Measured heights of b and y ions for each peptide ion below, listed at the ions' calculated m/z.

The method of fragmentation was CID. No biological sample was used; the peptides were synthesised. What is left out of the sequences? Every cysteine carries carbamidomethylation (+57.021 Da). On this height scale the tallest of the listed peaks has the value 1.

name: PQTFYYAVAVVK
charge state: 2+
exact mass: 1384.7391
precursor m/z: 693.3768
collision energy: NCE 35
Mass;Int.;Ion
226.12;0.17;b2
246.18;0.05;y2
327.17;0.13;b3
345.25;0.03;y3
416.29;0.11;y4
456.76;0.06;y8²⁺
474.23;0.05;b4
515.36;0.07;y5
580.82;0.02;y10²⁺
586.39;0.16;y6
637.30;0.08;b5
644.85;0.05;y11²⁺
749.46;0.32;y7
800.36;0.07;b6
871.40;0.05;b7
912.52;0.43;y8
970.47;0.05;b8
1041.50;0.08;b9
1059.59;0.39;y9
1140.57;0.08;b10
1160.64;1.00;y10
1239.64;0.04;b11
1288.69;0.04;y11

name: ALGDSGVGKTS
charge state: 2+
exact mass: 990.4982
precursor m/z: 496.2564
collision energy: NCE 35
Mass;Int.;Ion
185.13;0.30;b2
207.10;0.18;y2
242.15;0.05;b3
335.19;0.08;y3
357.18;0.21;b4
375.69;0.01;y8²⁺
392.21;0.47;y4
393.21;0.11;b9²⁺
404.20;0.05;y9²⁺
444.21;0.63;b5
460.74;0.12;y10²⁺
501.23;0.03;b6
548.30;0.22;y6
600.30;0.32;b7
635.34;0.33;y7
657.32;0.05;b8
750.36;0.07;y8
785.42;0.42;b9
807.38;1.00;y9
886.46;0.15;b10

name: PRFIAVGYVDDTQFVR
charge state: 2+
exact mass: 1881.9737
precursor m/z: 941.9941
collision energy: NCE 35
Mass;Int.;Ion
401.23;0.03;b3
421.26;0.02;y3
452.76;0.02;b8²⁺
502.29;0.01;b9²⁺
514.31;0.03;b4
549.31;0.04;y4
559.80;0.03;b10²⁺
571.78;0.02;y9²⁺
585.35;0.08;b5
600.29;0.01;y10²⁺
617.32;0.02;b11²⁺
649.82;0.02;y11²⁺
650.36;1.00;y5
667.84;0.04;b12²⁺
684.42;0.09;b6
685.34;0.04;y12²⁺
731.87;0.02;b13²⁺
741.44;0.10;b7
741.88;0.04;y13²⁺
765.39;0.63;y6
805.40;0.05;b14²⁺
815.42;0.02;y14²⁺
880.42;0.10;y7
893.47;0.06;y15²⁺
904.50;0.12;b8
979.48;0.05;y8
1003.57;0.06;b9
1118.60;0.75;b10
1142.55;0.07;y9
1199.57;0.29;y10
1233.63;0.98;b11
1298.64;0.11;y11
1334.67;0.02;b12
1369.67;0.13;y12
1462.73;0.05;b13
1482.76;0.04;y13
1609.80;0.04;b14
1629.83;0.10;y14
1708.87;0.14;b15

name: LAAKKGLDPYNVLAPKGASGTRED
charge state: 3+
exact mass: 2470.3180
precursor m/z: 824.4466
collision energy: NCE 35
Mass;Int.;Ion
384.26;0.05;b4
460.73;0.05;y9²⁺
509.25;0.15;y10²⁺
512.36;0.09;b5
520.24;0.01;y4
529.31;0.01;b10²⁺
544.77;0.06;y11²⁺
569.38;0.05;b6
577.26;0.04;y5
586.33;0.04;b11²⁺
601.31;0.03;y12²⁺
635.86;0.09;b12²⁺
650.85;0.02;y13²⁺
664.29;0.08;y6
682.46;0.09;b7
692.40;0.11;b13²⁺
707.87;0.06;y14²⁺
727.92;0.13;b14²⁺
735.33;0.06;y7
776.45;0.02;b15²⁺
789.40;0.02;y15²⁺
792.35;0.33;y8
797.49;0.37;b8
837.93;0.96;y16²⁺
840.50;0.01;b16²⁺
869.01;0.04;b17²⁺
895.44;0.20;y17²⁺
904.53;0.04;b18²⁺
920.44;0.04;y9
951.98;0.12;y18²⁺
976.55;0.02;b20²⁺
980.49;1.00;y19²⁺
1017.50;0.79;y10
1027.08;0.01;b21²⁺
1044.54;0.75;y20²⁺
1057.60;0.05;b10
1088.53;0.24;y11
1108.59;0.04;y21²⁺
1144.11;0.01;y22²⁺
1171.65;0.02;b11
1201.62;0.16;y12
1270.72;0.05;b12
1300.69;0.02;y13
1383.80;0.04;b13
1414.73;0.02;y14
1454.84;0.10;b14
1674.84;0.05;y16

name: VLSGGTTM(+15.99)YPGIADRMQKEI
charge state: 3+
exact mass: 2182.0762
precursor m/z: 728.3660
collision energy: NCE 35
Mass;Int.;Ion
213.16;0.01;b2
300.19;0.03;b3
357.21;0.01;b4
495.76;0.01;y8²⁺
515.28;0.02;b6
580.81;0.02;y10²⁺
616.33;0.02;b7
629.33;0.04;y11²⁺
710.87;0.13;y12²⁺
784.38;0.06;y13²⁺
834.91;0.09;y14²⁺
885.43;0.11;y15²⁺
913.94;0.08;y16²⁺
942.45;0.32;y17²⁺
961.98;0.01;b18²⁺
985.97;1.00;y18²⁺
1026.50;0.03;b19²⁺
1042.51;0.04;y19²⁺

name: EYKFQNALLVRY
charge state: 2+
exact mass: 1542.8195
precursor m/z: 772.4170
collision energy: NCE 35
Mass;Int.;Ion
338.18;0.45;y2
437.25;0.25;y3
441.21;0.05;b7²⁺
550.33;0.65;y4
568.28;0.20;b4
626.36;0.90;y10²⁺
663.42;0.40;y5
681.88;0.45;b11²⁺
696.34;0.10;b5
707.90;1.00;y11²⁺
734.46;0.25;y6
848.50;0.45;y7
976.56;0.70;y8
994.50;0.10;b8
1107.58;0.10;b9
1123.63;0.85;y9
1206.65;0.15;b10
1251.72;0.10;y10

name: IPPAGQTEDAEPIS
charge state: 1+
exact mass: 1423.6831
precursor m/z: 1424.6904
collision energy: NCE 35
Mass;Int.;Ion
564.31;0.01;b6
794.40;0.03;b8
909.43;0.11;b9
980.47;0.13;b10
1109.51;1.00;b11
1206.56;0.04;b12
1214.55;0.11;y12
1311.61;0.11;y13
1319.65;0.34;b13

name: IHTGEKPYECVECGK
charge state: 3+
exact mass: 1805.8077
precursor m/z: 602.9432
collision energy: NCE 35
Mass;Int.;Ion
251.15;0.21;b2
352.20;0.02;b3
364.16;0.04;y3
493.21;0.03;y4
528.26;0.01;b9²⁺
538.26;0.01;b5
571.24;0.08;y9²⁺
592.28;0.03;y5
635.28;0.05;y10²⁺
722.33;0.02;b12²⁺
728.32;0.29;y12²⁺
752.31;0.05;y6
778.84;1.00;y13²⁺
830.86;0.03;b14²⁺
847.37;0.01;y14²⁺
881.35;0.02;y7
1141.47;0.06;y9

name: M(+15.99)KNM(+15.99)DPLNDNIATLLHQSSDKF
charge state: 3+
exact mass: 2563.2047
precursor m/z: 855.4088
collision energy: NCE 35
Mass;Int.;Ion
276.14;0.03;b2
294.18;0.03;y2
390.18;0.02;b3
424.70;0.03;y7²⁺
481.24;0.02;y8²⁺
496.24;0.03;y4
537.22;0.05;b4
546.23;0.03;b9²⁺
583.27;0.11;y5
588.31;0.18;y10²⁺
603.25;0.08;b10²⁺
623.82;0.08;y11²⁺
652.24;0.29;b5
659.79;0.11;b11²⁺
680.37;0.06;y12²⁺
695.31;0.06;b12²⁺
711.33;0.10;y6
737.39;0.15;y13²⁺
745.83;0.05;b13²⁺
749.30;0.03;b6
794.90;0.08;y14²⁺
802.38;0.06;b14²⁺
848.39;0.06;y7
862.38;0.03;b7
908.47;0.02;y16²⁺
927.45;0.11;b16²⁺
956.99;1.00;y17²⁺
961.47;0.21;y8
976.42;0.05;b8
991.48;0.08;b17²⁺
1014.51;0.15;y18²⁺
1034.99;0.08;b18²⁺
1074.56;0.11;y9
1078.51;0.06;b19²⁺
1088.02;0.13;y19²⁺
1091.45;0.06;b9
1136.02;0.45;b20²⁺
1145.04;0.34;y20²⁺
1175.61;0.15;y10
1200.07;0.05;b21²⁺
1205.49;0.03;b10
1246.64;0.24;y11
1318.58;0.02;b11
1473.77;0.03;y13